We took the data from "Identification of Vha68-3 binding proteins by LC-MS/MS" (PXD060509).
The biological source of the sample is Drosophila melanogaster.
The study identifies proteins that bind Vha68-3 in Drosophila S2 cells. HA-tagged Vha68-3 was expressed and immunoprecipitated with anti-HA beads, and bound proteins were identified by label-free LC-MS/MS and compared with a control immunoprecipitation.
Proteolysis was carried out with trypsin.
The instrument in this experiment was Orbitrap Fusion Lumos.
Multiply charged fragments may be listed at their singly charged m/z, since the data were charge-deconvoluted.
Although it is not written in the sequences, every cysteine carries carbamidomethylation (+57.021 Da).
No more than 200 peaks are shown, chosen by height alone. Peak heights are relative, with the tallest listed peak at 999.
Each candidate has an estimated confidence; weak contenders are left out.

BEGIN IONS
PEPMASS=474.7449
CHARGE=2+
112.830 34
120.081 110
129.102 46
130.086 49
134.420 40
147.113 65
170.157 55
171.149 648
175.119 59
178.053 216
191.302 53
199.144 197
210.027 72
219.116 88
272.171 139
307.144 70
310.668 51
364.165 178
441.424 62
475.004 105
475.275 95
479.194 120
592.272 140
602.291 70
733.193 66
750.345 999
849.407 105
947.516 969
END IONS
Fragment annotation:
  147.11 y1
  307.14 y2
  364.17 y3
  479.19 y4
  592.27 y5
  750.35 y7
  849.41 y8
  199.14 b2
  129.10 y1-H2O
  130.09 y1-NH3
  171.15 a2
Proposed peptide: VVSAIDGCK
Reliability: near certain, 99%
Mods: only the fixed ones; Chemical formula: C39H69N11O14S; Calculated mass: 947.4746 Da; Matched intensity: 53%; Bond coverage: 7 of 8; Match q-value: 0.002; Taxon: Drosophila melanogaster; Precursor neutral mass: 947.475 Da; Order taken from the database: S3-A4